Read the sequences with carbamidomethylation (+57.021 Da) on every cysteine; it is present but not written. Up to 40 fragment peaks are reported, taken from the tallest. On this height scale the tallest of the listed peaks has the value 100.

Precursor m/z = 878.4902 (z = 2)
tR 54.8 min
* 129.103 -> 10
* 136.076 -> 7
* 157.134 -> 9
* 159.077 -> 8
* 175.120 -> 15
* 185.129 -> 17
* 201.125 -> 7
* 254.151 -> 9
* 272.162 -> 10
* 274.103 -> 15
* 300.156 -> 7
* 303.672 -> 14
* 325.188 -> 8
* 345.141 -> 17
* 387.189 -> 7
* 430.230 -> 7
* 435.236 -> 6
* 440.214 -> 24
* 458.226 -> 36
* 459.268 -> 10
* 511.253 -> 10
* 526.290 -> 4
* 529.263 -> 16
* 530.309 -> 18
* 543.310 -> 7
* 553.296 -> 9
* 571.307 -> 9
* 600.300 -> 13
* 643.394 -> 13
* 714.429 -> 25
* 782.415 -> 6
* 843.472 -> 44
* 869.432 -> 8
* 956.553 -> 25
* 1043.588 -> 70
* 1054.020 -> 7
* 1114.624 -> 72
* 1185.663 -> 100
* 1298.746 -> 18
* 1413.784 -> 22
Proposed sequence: IASADIAASLEALANVAR
Posterior probability: 99%
Calculated monoisotopic mass: 1754.9527 Da
Matched intensity: 86%
Observed mass: 1754.966 Da
Fragment annotation: 157.134 [a2], 159.077 [int. AS], 175.120 [y1], 185.129 [b2], 201.125 [int. SL], 254.151 [b3-H2O], 272.162 [b3], 274.103 [int. SAD], 300.156 [int. ADI], 325.188 [b4-H2O], 345.141 [int. ASAD], 387.189 [int. SADI], 430.230 [a5], 440.214 [b5-H2O], 458.226 [b5], 459.268 [y4], 530.309 [y5], 553.296 [b6-H2O], 571.307 [b6], 643.394 [y6], 714.429 [y7], 782.415 [b9-H2O], 843.472 [y8], 956.553 [y9], 1043.588 [y10], 1114.624 [y11], 1185.663 [y12], 1298.746 [y13], 1413.784 [y14]

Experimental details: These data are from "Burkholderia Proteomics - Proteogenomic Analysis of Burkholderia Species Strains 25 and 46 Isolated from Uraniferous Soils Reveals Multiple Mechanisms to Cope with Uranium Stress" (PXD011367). The sample is from Burkholderia sp. H5.7(2011). Sample details: strain: SRS-46; genome: SAMN08567954; material: cells; treatment: untreated (no uranium); dose: 0 µM uranium; time: 1 day; medium: 4 M medium with 0.04% yeast extract. Proteins were proteolysed with trypsin. Instrument = Q Exactive.